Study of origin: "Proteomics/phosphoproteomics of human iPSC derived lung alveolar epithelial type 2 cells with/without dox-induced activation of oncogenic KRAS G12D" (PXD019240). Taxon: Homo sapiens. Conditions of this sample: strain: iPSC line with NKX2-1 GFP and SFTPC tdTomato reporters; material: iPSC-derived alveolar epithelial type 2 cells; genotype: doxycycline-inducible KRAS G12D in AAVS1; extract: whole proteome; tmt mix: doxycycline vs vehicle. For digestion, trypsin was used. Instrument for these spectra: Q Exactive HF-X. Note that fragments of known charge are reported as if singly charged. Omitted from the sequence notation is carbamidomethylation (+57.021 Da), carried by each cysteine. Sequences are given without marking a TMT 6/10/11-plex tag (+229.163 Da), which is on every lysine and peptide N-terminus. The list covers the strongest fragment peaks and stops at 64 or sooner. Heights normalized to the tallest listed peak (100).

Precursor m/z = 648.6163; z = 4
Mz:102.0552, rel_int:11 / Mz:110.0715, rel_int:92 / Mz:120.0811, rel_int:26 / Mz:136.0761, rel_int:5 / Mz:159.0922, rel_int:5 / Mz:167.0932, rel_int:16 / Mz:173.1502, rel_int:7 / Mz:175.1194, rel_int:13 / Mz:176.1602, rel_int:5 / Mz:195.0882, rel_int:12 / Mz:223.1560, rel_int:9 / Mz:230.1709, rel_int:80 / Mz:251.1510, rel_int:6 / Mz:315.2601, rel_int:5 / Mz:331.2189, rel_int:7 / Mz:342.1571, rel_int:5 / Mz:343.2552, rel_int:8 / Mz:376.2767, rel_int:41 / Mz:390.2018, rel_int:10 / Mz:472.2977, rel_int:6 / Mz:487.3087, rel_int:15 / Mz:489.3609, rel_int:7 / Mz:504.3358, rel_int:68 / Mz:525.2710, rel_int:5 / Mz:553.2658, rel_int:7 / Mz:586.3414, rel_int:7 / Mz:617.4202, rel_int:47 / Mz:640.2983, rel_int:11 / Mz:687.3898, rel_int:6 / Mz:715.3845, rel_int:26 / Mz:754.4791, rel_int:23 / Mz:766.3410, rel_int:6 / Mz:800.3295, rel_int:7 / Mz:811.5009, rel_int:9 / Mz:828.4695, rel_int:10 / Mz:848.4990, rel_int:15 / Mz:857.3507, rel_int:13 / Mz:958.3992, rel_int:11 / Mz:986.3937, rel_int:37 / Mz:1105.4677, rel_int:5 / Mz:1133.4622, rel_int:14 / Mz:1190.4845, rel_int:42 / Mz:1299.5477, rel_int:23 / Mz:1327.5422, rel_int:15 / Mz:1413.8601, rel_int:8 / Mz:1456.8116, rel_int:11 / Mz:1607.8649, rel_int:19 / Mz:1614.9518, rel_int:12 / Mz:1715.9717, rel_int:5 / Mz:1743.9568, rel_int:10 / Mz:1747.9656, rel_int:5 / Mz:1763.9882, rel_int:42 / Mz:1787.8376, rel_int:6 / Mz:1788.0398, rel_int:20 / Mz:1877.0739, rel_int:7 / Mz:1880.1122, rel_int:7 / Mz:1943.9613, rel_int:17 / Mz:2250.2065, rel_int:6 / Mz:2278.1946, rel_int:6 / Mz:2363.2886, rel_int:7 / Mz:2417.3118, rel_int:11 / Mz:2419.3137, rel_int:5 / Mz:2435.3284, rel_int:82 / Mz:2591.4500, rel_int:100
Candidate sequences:
- LENEIPKTSGSEMANKR (0.90)
Theoretical neutral mass: 2590.4357 Da
Mass error: +0.1 ppm
Matched intensity: 30%
Backbone bonds with an ion: 7 of 16
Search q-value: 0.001
Measured neutral mass: 2590.436 Da
Residues the ladder does not order: P6-E12, M13-K16
Fragment assignments: 2591.4500 parent; 230.1709 tag ion; 1763.9882 y12; 715.3845 b4; 848.4990 y5; 175.1194 y1; 102.0552 imm(E); 1743.9568 b12; 828.4695 b5; 343.2552 b1; 586.3414 b3; 1877.0739 y13; 687.3898 a4; 472.2977 b2; 315.2601 a1; 1715.9717 a12